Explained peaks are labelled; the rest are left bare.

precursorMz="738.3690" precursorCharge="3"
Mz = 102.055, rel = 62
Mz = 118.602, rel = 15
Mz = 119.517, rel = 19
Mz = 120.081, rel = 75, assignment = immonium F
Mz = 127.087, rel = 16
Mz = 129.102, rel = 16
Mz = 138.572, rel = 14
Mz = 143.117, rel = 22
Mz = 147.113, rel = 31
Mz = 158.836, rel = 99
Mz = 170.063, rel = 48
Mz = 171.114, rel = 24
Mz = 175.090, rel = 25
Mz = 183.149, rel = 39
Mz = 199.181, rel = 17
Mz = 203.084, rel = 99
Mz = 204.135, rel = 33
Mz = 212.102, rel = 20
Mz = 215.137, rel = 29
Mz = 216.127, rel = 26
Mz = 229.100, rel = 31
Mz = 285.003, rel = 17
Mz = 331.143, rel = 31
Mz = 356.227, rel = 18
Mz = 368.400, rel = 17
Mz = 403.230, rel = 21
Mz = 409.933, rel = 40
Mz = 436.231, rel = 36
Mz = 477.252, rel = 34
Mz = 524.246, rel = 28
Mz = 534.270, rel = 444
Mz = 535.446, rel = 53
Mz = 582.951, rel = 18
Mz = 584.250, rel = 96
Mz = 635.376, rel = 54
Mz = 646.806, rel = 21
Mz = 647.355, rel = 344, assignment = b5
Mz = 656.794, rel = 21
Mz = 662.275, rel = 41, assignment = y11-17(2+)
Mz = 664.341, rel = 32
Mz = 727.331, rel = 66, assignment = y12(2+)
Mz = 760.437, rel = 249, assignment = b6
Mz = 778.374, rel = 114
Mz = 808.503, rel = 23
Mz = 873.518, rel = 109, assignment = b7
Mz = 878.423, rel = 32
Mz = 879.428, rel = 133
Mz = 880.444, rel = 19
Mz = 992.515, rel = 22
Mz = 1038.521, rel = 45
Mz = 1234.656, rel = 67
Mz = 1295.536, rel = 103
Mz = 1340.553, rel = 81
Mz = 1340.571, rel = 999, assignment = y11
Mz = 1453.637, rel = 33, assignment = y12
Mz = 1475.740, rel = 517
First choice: TKRNFILDQC[Carbamidomethyl]NVYNSGQR (0.60); something else (0.40)
Observed mass: 2212.085 Da

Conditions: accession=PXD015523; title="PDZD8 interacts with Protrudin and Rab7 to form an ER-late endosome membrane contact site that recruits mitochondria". The sample under study is from Homo sapiens. Recorded for this sample: strain: HCT116; material: cells; treatment: DSP crosslinking; extract: immunoprecipitation, on-bead tryptic digest. The enzyme used for digestion was trypsin. Instrument used: Q Exactive Plus. These are deconvoluted peaks, so an ion of higher charge, the precursor included, can appear at its 1+ m/z.